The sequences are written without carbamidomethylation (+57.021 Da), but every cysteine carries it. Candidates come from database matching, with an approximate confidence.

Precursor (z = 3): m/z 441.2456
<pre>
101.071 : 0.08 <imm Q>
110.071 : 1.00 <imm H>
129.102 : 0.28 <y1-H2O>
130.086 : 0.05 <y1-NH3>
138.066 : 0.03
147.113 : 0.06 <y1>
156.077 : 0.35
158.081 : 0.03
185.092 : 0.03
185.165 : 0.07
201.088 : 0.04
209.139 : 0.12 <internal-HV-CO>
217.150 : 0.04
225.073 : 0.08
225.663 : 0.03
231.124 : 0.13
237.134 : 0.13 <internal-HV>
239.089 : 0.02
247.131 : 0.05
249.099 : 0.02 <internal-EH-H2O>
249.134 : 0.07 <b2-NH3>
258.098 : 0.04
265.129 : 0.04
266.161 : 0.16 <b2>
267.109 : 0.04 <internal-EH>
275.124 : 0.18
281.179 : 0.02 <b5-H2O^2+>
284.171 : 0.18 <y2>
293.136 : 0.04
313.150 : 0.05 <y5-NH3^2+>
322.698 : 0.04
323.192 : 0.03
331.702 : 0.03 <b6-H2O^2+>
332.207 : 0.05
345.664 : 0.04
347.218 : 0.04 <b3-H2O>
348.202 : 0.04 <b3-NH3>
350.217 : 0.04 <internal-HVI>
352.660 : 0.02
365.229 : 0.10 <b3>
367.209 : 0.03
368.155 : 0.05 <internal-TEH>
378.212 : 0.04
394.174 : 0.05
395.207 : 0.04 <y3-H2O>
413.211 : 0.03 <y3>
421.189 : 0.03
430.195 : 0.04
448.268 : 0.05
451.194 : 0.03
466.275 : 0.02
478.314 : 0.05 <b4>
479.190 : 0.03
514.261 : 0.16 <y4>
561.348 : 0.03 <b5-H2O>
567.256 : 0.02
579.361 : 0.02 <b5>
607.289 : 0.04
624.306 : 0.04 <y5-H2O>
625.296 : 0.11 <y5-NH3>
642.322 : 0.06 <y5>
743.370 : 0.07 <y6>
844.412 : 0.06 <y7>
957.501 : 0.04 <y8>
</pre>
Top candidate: KHVITTQTEHK 0.99
Elemental formula: C57H96N18O18
Calculated mass: 1320.7150 Da
Intensity explained: 65%
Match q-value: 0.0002
Precursor neutral mass: 1320.715 Da

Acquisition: Origin (species): Arabidopsis thaliana. Digestion enzyme: trypsin. Mass spectrometer Q Exactive HF-X, fragmentation HCD.